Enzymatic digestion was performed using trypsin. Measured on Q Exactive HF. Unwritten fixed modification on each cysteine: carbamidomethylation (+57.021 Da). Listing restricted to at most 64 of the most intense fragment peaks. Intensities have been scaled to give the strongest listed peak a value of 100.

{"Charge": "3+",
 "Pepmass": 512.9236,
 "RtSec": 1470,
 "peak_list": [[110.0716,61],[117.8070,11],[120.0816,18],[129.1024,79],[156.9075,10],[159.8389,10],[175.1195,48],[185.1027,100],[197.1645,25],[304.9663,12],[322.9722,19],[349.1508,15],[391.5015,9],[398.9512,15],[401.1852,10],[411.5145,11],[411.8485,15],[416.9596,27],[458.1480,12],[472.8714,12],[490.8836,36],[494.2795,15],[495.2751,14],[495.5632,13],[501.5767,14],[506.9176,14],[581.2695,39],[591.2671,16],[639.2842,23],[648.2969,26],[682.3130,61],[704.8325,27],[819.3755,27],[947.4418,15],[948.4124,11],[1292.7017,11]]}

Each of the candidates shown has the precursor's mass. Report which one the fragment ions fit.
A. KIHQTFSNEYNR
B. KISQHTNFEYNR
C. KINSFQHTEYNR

C fits best.

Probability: 0.99
Annotation:
| m/z | ion |
|---|---|
| 175.1195 | y1 |
| 581.2695 | y4 |
| 682.3130 | y5 |
| 819.3755 | y6 |
| 947.4418 | y7 |
| 591.2671 | y9^2+ |
| 648.2969 | y10^2+ |
| 704.8325 | y11^2+ |
| 401.1852 | y6-H2O^2+ |
| 639.2842 | y10-H2O^2+ |
| 506.9176 | parent-H2O^3+ |
| 349.1508 | internal NSF |
| 110.0716 | imm(H) |
| 120.0816 | imm(F) |